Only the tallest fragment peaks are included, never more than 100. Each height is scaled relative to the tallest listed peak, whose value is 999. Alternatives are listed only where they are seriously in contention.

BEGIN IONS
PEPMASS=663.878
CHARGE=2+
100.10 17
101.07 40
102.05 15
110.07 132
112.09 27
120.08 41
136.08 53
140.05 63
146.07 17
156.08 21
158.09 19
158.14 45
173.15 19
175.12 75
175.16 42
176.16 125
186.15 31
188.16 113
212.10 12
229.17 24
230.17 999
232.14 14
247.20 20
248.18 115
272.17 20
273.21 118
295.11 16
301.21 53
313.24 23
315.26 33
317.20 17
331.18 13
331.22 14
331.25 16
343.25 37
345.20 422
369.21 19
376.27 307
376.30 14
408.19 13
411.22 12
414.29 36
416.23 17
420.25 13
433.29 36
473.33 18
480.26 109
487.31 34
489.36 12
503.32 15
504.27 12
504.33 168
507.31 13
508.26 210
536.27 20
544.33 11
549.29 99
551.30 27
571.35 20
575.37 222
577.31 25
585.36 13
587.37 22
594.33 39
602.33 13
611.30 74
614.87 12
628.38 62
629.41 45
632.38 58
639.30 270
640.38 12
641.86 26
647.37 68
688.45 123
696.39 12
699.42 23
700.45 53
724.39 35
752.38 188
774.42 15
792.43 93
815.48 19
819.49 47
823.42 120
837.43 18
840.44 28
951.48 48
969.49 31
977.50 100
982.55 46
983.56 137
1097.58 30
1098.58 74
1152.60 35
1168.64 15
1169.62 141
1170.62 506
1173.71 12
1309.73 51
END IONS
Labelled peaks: 376.27 [y1] | 504.33 [y2] | 575.37 [y3] | 688.45 [y4] | 819.49 [y5] | 982.55 [y6] | 345.20 [b1] | 508.26 [b2] | 639.30 [b3] | 752.38 [b4] | 823.42 [b5] | 951.48 [b6] | 487.31 [y2-NH3] | 317.20 [a1] | 480.26 [a2] | 611.30 [a3] | 724.39 [a4] | 408.19 [internal YML] | 101.07 [imm. Q] | 136.08 [imm. Y] | 230.17 [tag ion]
Best hit: [TMT6plex]-DYMLAQK[TMT6plex]
P(correct): 0.99
Molecular formula: C54[13C]8H101N11[15N]2O16S; Explained intensity: 50%; Source protein: Amine oxidase (NEMVEDRAFT_v1g243223, A7S6L3); Position in protein: 93-99; Protein's organism: Nematostella vectensis; Measured neutral mass: 1325.741 Da; Residues whose order the peaks leave open: none

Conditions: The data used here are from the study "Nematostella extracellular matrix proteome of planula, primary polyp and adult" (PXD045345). organism=Nematostella vectensis. The proteins were cleaved with trypsin. Mass spectrometer: Q Exactive.